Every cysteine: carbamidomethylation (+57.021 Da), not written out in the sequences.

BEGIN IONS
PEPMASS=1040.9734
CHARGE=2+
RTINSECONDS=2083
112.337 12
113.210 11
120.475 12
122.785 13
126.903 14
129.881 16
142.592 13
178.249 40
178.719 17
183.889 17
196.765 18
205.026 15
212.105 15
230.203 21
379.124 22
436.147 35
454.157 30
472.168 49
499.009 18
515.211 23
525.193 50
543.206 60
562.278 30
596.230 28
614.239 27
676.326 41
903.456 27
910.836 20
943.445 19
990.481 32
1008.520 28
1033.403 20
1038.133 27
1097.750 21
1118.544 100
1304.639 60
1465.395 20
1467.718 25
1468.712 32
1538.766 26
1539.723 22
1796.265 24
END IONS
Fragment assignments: {"y5": 562.278, "y6": 676.326, "y9": 903.456, "y10": 990.481, "y12": 1118.544, "y14": 1304.639, "y15": 1467.718, "y16": 1538.766, "b4": 472.168, "b5": 543.206, "b6": 614.239, "b4-H2O": 454.157, "b5-H2O": 525.193, "b6-H2O": 596.230, "a5": 515.211, "y15 iso1": 1468.712}
ID: [+42.0106]-EDQGAAYSVGASGGLNQTADK, probability 0.35

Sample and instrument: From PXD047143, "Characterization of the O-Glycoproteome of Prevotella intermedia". Sample from Prevotella intermedia ATCC 25611 = DSM 20706. The sample: strain: ATCC 25611. Digested with trypsin. Tandem mass spectra were obtained on Orbitrap Fusion Lumos.